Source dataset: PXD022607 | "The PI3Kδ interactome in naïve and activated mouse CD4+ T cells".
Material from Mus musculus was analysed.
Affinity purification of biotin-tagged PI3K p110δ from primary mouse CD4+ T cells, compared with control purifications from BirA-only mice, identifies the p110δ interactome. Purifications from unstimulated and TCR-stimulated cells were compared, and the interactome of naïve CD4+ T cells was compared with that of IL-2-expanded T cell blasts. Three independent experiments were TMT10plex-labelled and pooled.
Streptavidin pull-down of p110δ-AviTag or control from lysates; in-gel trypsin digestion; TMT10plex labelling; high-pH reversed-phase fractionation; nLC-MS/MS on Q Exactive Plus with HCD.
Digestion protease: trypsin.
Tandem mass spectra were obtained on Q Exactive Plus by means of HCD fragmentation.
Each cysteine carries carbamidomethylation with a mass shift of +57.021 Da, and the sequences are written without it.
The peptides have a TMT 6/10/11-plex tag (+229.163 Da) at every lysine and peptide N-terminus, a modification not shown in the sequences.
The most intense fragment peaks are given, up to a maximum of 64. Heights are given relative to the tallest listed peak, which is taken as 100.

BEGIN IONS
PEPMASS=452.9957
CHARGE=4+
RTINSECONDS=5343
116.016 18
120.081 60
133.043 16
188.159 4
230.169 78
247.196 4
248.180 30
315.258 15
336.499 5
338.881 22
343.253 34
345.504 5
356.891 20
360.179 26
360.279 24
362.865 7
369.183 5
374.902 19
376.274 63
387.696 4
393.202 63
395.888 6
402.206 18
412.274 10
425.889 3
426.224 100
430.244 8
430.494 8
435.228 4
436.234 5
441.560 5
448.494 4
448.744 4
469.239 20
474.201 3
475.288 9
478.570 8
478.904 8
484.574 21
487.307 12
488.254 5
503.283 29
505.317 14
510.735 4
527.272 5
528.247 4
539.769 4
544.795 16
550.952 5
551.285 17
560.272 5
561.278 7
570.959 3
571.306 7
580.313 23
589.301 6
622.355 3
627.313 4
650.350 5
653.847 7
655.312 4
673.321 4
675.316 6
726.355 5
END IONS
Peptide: LCFALYAVVEK plus a calcium ion in place of two protons (+37.947 Da), site not determined
Confidence: 0.90
Other possibilities: nothing close
Peak identities:
  120.081 Imm-F
  133.043 Imm-C(cam)
  230.169 intact tag
  315.258 a1
  343.253 b1
  376.274 y1
  448.494 prec-18(4+)
  448.744 prec-17(4+)
  475.288 a2
  488.254 y6(2+)
  503.283 b2
  544.795 y7(2+)
  571.306 y8-18(2+)
  580.313 y8(2+)
  622.355 a3
  650.350 b3
  653.847 y9(2+)